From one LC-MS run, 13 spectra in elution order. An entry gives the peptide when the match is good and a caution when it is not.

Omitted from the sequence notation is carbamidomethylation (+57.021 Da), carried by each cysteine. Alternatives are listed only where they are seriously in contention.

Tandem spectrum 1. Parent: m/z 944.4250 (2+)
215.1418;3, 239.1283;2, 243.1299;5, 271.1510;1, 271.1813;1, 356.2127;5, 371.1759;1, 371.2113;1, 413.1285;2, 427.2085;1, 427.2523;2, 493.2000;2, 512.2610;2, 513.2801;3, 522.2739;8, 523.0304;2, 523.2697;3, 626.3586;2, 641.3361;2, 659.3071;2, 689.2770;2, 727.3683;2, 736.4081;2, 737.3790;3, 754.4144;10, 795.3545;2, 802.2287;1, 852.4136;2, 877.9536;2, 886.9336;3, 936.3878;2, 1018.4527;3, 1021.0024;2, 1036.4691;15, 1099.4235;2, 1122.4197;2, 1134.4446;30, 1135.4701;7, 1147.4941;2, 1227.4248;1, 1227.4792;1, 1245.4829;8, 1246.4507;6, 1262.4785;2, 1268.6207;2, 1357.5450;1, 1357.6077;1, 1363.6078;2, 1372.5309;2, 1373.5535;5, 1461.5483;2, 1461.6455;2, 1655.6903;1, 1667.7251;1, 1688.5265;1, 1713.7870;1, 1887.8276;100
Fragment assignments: y10 at 1134.44, y10-98 at 1036.47, b7 at 754.41, y4 at 522.27, y11-17 at 1245.48, b2 at 243.13, b3 at 356.21, y12-17 at 1373.55, a2 at 215.14, b7-17 at 737.38, b4 at 427.25, b6 at 626.36, y5 at 689.28, b7-18 at 736.41, b13-98 at 1268.62, y13-98 at 1363.61, y12-18 at 1372.53
Candidate peptides:
- LELAAQQPSSSSS(ph)PSYR - low
- LELAAQQPSSS(ph)SSPSYR - very low
- LELAAQQPSSSS(ph)SPSYR - very low
- LELAAQQPSS(ph)SSSPSYR - very low

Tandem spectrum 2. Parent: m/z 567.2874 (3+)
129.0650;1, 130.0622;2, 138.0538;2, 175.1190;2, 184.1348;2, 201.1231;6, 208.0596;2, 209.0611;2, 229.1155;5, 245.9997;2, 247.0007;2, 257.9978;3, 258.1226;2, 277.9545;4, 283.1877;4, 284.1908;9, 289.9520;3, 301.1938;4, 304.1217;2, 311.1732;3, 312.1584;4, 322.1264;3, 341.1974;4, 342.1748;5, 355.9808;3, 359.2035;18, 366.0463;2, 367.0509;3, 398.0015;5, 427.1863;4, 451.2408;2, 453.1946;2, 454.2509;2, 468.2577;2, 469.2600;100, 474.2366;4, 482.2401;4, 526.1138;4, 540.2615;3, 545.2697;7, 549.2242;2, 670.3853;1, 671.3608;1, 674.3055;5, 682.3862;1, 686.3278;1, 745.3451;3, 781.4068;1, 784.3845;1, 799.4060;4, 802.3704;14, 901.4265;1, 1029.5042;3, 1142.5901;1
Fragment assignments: y3 at 359.20, y8 at 802.37, y5 at 545.27, a2 at 201.12, y6 at 674.31, y3-17 at 342.17, b2 at 229.12, b8 at 799.41, b4-18 at 427.19, y4 at 474.24, y3-18 at 341.20, y11 at 1029.50, y7 at 745.35, b5-18 at 540.26, y1 at 175.12, b6 at 671.36, b8-18 at 781.41, y9 at 901.43, y12 at 1142.59
Candidate peptides:
- DIESILGAVGAEADPSR - very high
Calculated mass: 1698.8424 Da

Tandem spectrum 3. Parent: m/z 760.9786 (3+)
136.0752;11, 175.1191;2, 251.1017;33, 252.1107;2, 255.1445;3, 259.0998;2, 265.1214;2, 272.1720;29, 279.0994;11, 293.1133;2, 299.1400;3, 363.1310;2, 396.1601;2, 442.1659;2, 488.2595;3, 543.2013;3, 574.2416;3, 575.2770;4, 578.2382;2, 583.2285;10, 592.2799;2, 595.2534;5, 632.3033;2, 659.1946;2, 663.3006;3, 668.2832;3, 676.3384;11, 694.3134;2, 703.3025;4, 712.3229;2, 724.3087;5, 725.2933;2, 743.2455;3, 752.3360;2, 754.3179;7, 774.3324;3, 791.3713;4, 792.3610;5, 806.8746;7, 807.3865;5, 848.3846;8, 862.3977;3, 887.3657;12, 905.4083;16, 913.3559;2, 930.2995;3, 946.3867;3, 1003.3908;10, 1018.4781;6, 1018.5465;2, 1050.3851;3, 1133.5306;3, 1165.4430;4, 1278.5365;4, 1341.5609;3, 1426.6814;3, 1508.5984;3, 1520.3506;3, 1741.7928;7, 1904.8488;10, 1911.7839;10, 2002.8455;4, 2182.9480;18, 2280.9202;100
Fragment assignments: precursor at 2280.92, a2 at 251.10, y2 at 272.17, y9-98 at 905.41, Imm-Y at 136.08, y6-98 at 676.34, b2 at 279.10, b9^2 at 583.23, y9 at 1003.39, y17-98 at 1904.85, b17-98 at 1911.78, y8-98 at 848.38, y16-98 at 1741.79, b13^2 at 754.32, y15-98^2 at 806.87, y10-98 at 1018.48, y17 at 2002.85, y7-98 at 791.37, b9 at 1165.44, b10 at 1278.54, y13-98 at 1426.68, y6 at 774.33, b11^2 at 668.28, y2-17 at 255.14, y11-98 at 1133.53, y4-98 at 488.26, internal YE at 293.11, b7 at 913.36, y1 at 175.12, b3 at 442.17
Candidate peptides:
- DYYEGERHDIGGDTSFS(ph)PR - high
Calculated mass: 2279.9121 Da

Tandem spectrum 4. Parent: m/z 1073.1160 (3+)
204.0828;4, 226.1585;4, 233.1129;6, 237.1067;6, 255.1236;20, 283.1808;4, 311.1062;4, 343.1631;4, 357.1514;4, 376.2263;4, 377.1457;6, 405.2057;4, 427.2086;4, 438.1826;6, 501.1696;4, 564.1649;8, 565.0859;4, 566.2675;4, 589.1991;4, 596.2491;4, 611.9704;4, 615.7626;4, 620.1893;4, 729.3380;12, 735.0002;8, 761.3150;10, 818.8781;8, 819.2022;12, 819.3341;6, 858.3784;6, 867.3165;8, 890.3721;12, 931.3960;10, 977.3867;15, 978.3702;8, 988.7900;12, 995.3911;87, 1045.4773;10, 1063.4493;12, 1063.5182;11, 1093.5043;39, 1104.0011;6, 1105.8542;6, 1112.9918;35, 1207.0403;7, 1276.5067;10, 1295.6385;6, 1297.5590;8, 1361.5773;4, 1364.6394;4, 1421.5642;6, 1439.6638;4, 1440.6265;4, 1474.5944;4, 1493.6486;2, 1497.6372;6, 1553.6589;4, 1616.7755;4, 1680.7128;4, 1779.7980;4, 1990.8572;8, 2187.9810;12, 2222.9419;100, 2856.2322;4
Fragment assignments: y22 at 2222.94, b11 at 995.39, b11-18 at 977.39, y21^2 at 1063.45, b14 at 1276.51, b11-17 at 978.37, b9 at 867.32, y27^2 at 1297.56, y2 at 233.11, y13 at 1295.64, b15-18 at 1421.56, b2 at 311.11, y29^2 at 1361.58, b17 at 1553.66, b30 at 2856.23, b32-98^2 at 1493.65
Candidate peptides:
- M(ox)YQGGAGGEGAPPSYGGSDS(ph)PPSGAGPKIEEVD - low
- M(ox)YQGGAGGEGAPPSY(ph)GGSDSPPSGAGPKIEEVD - very low
- M(ox)YQGGAGGEGAPPSYGGS(ph)DSPPSGAGPKIEEVD - very low

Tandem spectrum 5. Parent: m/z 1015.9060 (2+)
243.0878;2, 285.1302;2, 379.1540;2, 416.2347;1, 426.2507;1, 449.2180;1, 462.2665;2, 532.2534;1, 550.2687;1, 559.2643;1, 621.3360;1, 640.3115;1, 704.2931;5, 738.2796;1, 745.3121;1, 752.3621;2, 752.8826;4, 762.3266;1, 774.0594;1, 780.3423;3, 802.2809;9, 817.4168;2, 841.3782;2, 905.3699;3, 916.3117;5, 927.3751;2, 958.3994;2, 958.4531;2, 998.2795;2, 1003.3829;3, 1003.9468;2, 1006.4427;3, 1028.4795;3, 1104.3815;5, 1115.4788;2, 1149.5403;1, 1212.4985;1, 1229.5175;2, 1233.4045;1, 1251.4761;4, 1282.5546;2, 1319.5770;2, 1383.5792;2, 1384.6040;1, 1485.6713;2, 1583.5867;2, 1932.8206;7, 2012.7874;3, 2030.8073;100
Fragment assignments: y6 at 802.28, y6-98 at 704.29, y9 at 1104.38, y7 at 916.31, y10 at 1251.48, y8-98 at 905.37, y9-98 at 1006.44, b7 at 780.34, y12-98 at 1383.58, b10 at 1115.48, y11-98 at 1282.55, b11 at 1229.52, b7-18 at 762.33, y6-64 at 738.28, b11-17 at 1212.50
Candidate peptides:
- YGLDTTEFTSNPSES(ph)M(ox)R - low
- YGLDTTEFTSNPS(ph)ESM(ox)R - very low

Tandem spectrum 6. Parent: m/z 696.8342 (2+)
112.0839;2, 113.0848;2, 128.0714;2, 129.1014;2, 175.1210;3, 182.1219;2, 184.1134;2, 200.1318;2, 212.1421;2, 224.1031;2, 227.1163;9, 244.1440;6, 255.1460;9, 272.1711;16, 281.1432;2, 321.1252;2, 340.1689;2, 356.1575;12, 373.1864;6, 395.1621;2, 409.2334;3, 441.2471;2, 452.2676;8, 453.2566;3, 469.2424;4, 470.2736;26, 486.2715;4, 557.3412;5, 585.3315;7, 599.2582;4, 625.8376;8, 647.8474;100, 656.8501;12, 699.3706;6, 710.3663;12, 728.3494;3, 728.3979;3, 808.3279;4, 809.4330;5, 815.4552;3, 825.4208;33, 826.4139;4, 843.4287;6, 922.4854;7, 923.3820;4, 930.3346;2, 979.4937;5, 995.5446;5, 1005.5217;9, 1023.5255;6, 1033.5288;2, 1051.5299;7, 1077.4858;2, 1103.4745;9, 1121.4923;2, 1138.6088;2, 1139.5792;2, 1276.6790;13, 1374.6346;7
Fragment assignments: precursor-98^2 at 647.85, b9-98 at 825.42, y4 at 470.27, y2 at 272.17, b3-17 at 356.16, y8-98 at 710.37, b2-17 at 227.12, y2-17 at 255.15, b11-18 at 1103.47, y4-18 at 452.27, b5 at 585.33, b10-98 at 922.49, b7 at 699.37, b11-98 at 1023.53, b2 at 244.14, b3 at 373.19, y9-98 at 809.43, a5 at 557.34, y8 at 808.33, b9 at 923.38, b4-17 at 469.24, b4 at 486.27, y1 at 175.12, b11 at 1121.49
Candidate peptides:
- SRELVGGGS(ph)PTPR - high
- SRELVGGGSPT(ph)PR - very low
Calculated mass: 1391.6558 Da

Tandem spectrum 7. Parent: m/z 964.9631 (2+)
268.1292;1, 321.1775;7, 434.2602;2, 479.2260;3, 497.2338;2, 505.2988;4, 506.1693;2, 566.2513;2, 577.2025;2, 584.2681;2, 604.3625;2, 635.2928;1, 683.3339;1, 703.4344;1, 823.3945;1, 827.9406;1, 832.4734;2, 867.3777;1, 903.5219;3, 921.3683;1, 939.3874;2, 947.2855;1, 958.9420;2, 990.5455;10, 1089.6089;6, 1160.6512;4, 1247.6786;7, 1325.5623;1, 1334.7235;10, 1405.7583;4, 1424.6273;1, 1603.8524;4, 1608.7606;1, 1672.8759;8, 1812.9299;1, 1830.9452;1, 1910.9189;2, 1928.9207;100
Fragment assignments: precursor at 1928.92, y10 at 990.55, y14 at 1334.72, y18-98 at 1672.88, y13 at 1247.68, y3 at 321.18, y11 at 1089.61, y12 at 1160.65, y5 at 505.30, y15 at 1405.76, y17 at 1603.85, y9 at 903.52, y6 at 604.36, b5-18 at 506.17, y4 at 434.26, y8 at 832.47, b10 at 939.39, b6-18 at 577.20, b7-98 at 584.27, b6-98 at 497.23, b10-18 at 921.37, b17 at 1608.76, b15 at 1424.63, y7 at 703.43, b14 at 1325.56
Candidate peptides:
- ASS(ph)PTASSAVSAEVVAISSK - high
- AS(ph)SPTASSAVSAEVVAISSK - very low
Calculated mass: 1927.9140 Da

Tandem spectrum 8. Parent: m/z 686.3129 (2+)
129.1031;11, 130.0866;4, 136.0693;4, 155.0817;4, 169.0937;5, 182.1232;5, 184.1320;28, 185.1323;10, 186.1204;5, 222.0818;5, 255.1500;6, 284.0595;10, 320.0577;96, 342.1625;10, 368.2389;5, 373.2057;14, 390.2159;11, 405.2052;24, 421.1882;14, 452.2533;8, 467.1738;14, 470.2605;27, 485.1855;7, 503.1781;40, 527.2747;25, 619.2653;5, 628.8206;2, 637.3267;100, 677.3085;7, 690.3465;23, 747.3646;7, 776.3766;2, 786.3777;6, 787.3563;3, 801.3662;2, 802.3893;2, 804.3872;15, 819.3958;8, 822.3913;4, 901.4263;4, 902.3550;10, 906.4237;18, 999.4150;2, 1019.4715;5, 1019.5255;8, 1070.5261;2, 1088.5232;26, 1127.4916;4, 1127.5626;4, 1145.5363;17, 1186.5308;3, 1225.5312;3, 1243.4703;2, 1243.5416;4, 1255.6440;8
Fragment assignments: precursor-98^2 at 637.33, y4 at 470.26, y10-98 at 1088.52, y5 at 527.27, y6 at 690.35, y8 at 906.42, y11-98 at 1145.54, b8-98 at 804.39, y3 at 373.21, y1-18 at 129.10, b8 at 902.36, y7 at 819.40, y4-18 at 452.25, b7-98 at 747.36, precursor-18^2 at 677.31, b3-98 at 255.15, b2 at 186.12, y1-17 at 130.09, b9-98 at 901.43, y11 at 1243.54, internal GP at 155.08, b11 at 1225.53, y7-18 at 801.37, b9 at 999.42
Candidate peptides:
- KGS(ph)ISEYGPPEK - high
Calculated mass: 1370.6119 Da

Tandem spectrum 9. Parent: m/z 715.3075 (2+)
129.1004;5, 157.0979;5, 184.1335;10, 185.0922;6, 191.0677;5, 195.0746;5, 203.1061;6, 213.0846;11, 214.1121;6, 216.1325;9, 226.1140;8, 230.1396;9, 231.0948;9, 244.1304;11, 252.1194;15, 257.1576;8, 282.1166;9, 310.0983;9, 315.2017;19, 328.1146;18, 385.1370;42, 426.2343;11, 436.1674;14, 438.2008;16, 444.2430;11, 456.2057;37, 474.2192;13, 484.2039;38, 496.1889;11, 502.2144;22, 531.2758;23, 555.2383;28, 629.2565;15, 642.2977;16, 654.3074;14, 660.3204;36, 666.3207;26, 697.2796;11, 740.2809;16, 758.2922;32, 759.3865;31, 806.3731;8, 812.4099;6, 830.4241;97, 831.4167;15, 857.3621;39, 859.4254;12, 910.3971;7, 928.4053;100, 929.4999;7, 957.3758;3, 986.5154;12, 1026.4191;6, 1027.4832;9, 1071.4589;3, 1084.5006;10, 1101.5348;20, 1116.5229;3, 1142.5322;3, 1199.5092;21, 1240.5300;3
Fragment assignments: y8 at 928.41, y8-98 at 830.42, b4-18 at 385.14, y7 at 857.36, b5-18 at 484.20, y6-98 at 660.32, y6 at 758.29, y7-98 at 759.39, b6-18 at 555.24, precursor-98^2 at 666.32, y5-98 at 531.28, b5 at 502.21, y11 at 1199.51, y11-98 at 1101.53, y3-98 at 315.20, b3-18 at 328.11, y6-18 at 740.28, y5 at 629.26, b7-18 at 654.31, a5 at 474.22, y10-98 at 986.52, b2-18 at 213.08, y4-98 at 444.24, y10 at 1084.50, y9 at 1027.48, y2-98 at 216.13, b2 at 231.09, y9-98 at 929.50, y8-18 at 910.40, a2 at 203.11, internal GV at 157.10, b11 at 1116.52
Candidate peptides:
- ETDGVAVESEVS(ph)K - very high
Calculated mass: 1428.6021 Da

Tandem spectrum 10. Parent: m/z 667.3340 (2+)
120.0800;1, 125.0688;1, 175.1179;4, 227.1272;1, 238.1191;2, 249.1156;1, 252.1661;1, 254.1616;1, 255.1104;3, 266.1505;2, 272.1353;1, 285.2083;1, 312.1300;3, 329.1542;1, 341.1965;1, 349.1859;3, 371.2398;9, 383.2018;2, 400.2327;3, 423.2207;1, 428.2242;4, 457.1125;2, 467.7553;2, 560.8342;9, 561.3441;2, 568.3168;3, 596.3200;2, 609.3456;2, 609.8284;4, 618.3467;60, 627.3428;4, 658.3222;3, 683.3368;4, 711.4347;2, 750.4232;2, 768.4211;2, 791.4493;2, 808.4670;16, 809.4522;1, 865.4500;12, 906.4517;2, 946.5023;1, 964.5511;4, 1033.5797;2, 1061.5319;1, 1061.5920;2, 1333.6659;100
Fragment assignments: precursor at 1333.67, precursor-98^2 at 618.35, y8-98 at 808.47, b9-98 at 865.45, y3 at 371.24, y11-98^2 at 560.83, b4 at 428.22, y1 at 175.12, y11^2 at 609.83, y10-98 at 964.55, b7 at 683.34, b3-17 at 312.13, precursor-18^2 at 658.32, b2-17 at 255.11, a4 at 400.23, a6 at 568.32, b6 at 596.32, y8 at 906.45, b11-98 at 1061.59, b3 at 329.15, b2 at 272.14
Candidate peptides:
- DRGVPASLS(ph)PVR - high
Calculated mass: 1332.6551 Da

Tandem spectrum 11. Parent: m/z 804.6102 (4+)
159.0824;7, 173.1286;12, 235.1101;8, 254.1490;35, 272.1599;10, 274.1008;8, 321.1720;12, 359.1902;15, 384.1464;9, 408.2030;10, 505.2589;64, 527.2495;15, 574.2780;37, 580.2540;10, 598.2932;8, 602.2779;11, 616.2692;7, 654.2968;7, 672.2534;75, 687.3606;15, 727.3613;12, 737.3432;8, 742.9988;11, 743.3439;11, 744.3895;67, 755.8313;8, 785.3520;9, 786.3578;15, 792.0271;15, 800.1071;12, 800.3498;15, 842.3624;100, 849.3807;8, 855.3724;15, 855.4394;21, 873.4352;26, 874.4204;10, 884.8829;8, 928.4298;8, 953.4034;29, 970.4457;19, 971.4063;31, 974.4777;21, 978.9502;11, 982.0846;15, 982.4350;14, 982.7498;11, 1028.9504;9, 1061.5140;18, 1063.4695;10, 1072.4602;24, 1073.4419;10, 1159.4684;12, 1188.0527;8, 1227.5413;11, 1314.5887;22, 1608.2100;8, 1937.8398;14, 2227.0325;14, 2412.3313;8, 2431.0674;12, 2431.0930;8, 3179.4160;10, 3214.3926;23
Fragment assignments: y8 at 842.36, y6 at 672.25, y8-98 at 744.39, y5 at 505.26, y6-98 at 574.28, b3-18 at 254.15, y9 at 971.41, y9-18 at 953.40, y9-98 at 873.44, y10 at 1072.46, y10-98 at 974.48, y11-98 at 1061.51, b4 at 359.19, b6-18 at 527.25, y22^3 at 786.36, precursor-17^4 at 800.35, y7-98 at 687.36, b24^3 at 792.03, y29^3 at 982.08, b23-18 at 2227.03, b20-18 at 1937.84, y3 at 321.17, internal PHLHQN at 727.36, y11 at 1159.47, b25 at 2431.07, precursor-18^4 at 800.11, y11^2 at 580.25, y4 at 408.20, b3 at 272.16, b22-18^2 at 1063.47, b21^2 at 1028.95, y7 at 785.35, internal SGE at 274.10, b7-18 at 598.29, precursor^2 at 1608.21
Candidate peptides:
- ASISGEAGGEPHLHQNPDGTTSTEGIS(ph)PSSSK - high
Calculated mass: 3214.4052 Da

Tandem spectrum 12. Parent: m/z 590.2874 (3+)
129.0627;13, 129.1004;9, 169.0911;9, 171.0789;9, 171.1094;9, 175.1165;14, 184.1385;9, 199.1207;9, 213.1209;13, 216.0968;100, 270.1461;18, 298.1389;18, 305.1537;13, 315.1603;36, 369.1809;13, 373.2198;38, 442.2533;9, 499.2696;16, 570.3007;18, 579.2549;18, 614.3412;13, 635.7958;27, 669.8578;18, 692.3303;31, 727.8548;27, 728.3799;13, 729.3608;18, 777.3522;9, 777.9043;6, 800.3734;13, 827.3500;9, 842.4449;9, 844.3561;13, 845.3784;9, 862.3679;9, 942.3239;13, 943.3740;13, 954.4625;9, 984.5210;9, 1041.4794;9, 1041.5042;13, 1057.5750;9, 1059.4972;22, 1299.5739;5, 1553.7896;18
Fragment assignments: b2 at 216.10, y3 at 373.22, b3 at 315.16, y12^2 at 692.33, y11^2 at 635.80, y13^2 at 727.85, y10-98 at 1059.50, b3-17 at 298.14, y10^2 at 579.25, y7-98 at 729.36, y1 at 175.12, b4-17 at 369.18, y14-98^2 at 728.38
Candidate peptides:
- TNVALLSKDDATS(ph)PTR - high
- TNVALLSKDDAT(ph)SPTR - very low
Calculated mass: 1767.8404 Da

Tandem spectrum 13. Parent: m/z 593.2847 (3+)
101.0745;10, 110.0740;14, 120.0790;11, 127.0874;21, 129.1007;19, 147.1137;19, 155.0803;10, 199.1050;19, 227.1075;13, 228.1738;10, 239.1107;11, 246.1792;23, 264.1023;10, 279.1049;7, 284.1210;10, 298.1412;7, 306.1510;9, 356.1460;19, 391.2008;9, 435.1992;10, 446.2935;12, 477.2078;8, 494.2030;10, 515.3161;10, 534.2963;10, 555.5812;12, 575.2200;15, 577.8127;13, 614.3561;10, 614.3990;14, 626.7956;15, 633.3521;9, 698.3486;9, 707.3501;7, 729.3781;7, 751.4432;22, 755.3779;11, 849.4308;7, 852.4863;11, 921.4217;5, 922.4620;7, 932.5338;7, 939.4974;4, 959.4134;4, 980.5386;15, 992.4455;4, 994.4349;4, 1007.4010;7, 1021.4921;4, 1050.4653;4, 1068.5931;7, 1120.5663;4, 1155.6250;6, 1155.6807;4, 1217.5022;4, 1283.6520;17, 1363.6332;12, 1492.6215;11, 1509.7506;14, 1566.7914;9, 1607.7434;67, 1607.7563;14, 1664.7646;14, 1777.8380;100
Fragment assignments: precursor at 1777.84, y15 at 1607.74, y2 at 246.18, y7-98 at 751.44, internal GP-28 at 127.09, y1 at 147.11, y1-18 at 129.10, internal PEE at 356.15, y13-98 at 1283.65, y12^2 at 626.80, y10-98 at 980.54, Imm-H at 110.07, y6-98 at 614.40, y15-98 at 1509.75, y16 at 1664.76, y12-98^2 at 577.81, y13-18 at 1363.63, y4 at 446.29, y15-98^2 at 755.38, y8-98 at 852.49, internal GP at 155.08, y5-98 at 515.32, y11-98^2 at 534.30, y16-98 at 1566.79, y5-18^2 at 298.14, y7 at 849.43, y9 at 1021.49
Candidate peptides:
- LGPEESSGATHVS(ph)TVVK - high
Calculated mass: 1776.8295 Da

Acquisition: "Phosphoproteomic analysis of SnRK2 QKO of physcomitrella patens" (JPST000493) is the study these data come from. Phosphopeptide analysis by LC-MS/MS on a TripleTOF 5600; identification with Mascot and label-free quantification with Skyline. Conditions of this sample: organism: Physcomitrella patens. For digestion, trypsin was used. The mass spectrometer was TripleTOF 5600.